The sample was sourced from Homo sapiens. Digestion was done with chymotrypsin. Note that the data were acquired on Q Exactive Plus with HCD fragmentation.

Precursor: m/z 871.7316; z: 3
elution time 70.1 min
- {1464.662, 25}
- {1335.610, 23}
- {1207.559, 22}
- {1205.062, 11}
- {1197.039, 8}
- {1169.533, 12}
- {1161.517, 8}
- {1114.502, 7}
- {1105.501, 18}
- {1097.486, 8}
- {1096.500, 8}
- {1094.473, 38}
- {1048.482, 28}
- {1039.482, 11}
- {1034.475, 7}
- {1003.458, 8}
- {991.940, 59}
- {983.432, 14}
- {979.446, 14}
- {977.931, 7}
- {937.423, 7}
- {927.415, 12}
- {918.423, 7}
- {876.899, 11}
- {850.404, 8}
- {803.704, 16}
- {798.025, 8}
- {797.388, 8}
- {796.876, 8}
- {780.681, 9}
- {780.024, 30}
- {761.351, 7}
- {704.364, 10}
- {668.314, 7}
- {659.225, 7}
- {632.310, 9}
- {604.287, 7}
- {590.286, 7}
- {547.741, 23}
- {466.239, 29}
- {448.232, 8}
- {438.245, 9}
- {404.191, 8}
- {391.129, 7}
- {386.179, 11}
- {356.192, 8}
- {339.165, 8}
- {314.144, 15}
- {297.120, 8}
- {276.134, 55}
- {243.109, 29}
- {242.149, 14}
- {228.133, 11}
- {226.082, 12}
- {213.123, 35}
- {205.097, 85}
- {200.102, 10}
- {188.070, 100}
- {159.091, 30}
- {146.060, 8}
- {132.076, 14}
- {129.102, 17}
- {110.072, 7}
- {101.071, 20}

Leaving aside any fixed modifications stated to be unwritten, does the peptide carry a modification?
Yes. Modification(s): carbamidomethylation on C15.

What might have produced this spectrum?
IQSHPESAEDLQEKC(+57.02)TELNQAW 0.99

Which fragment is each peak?
101.07,Q immonium
110.07,H immonium
159.09,W immonium
200.10,internal-QA
205.10,y1
228.13,internal-LN
242.15,b2
243.11,internal-NQ
276.13,y2
314.14,internal-NQA
356.19,internal-LNQ
386.18,y3-H2O
391.13,internal-C(+57.02)TE
404.19,y3
438.25,a4
448.23,b4-H2O
466.24,b4
547.74,b10++
604.29,b11++
668.31,b12++
761.35,b7-H2O
796.88,b14++
850.40,b8
876.90,b15++
918.42,b16-H2O++
927.42,b16++
979.45,b9
983.43,b17-NH3++
991.94,b17++
1039.48,b18-H2O++
1048.48,b18++
1094.47,b10
1096.50,b19-H2O++
1105.50,b19++
1169.53,b20++
1205.06,b21++
1207.56,b11
1335.61,b12
1464.66,b13

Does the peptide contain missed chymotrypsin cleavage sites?
2, on the C-terminal side of L11 and L18.

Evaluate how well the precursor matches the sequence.
With a calculated m/z of 871.7344, the error comes to -3.2 ppm.

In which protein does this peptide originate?
Spectrin alpha chain, non-erythrocytic 1 (SPTAN1, Q13813), residues 1300 to 1321.

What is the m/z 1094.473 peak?
For m/z 1094.473, the assignment is b10: the first 10 residues (IQSHPESAED), charge 1+.